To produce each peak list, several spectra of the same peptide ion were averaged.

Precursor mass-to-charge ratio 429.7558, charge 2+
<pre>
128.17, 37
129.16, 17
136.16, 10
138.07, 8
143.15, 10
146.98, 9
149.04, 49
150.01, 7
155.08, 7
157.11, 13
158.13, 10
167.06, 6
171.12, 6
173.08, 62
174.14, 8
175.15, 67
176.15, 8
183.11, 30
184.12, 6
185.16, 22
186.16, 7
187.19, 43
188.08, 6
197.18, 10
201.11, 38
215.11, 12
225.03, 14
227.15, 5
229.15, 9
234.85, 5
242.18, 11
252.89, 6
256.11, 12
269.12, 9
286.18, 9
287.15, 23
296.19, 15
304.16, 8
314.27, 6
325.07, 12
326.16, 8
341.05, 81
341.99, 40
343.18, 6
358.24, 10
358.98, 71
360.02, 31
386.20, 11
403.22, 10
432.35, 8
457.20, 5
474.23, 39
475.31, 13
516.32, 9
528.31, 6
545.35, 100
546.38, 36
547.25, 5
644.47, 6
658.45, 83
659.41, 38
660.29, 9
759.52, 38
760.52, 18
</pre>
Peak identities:
175.15  y1
304.16  y2
403.22  y3
474.23  y4
545.35  y5
658.45  y6
759.52  y7
201.11  b2
314.27  b3
157.11  y1-H2O
287.15  y2-NH3
386.20  y3-NH3
457.20  y4-NH3
528.31  y5-NH3
183.11  b2-H2O
296.19  b3-H2O
173.08  a2
286.18  a3 or y2-H2O
475.31  y4 M+1
546.38  y5 M+1
659.41  y6 M+1
760.52  y7 M+1
Likeliest peptide: VTLAAVER (confident, 99%)
Formula: C37H67N11O12
Monoisotopic mass: 857.4971 Da
Intensity explained: 50%
Bonds covered: 7 of 7
Order not shown by the fragments: none

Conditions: Sample organism: Zea mays. For these spectra the fragmentation method was HCD. Fragment m/z values are accurate only to about 0.5.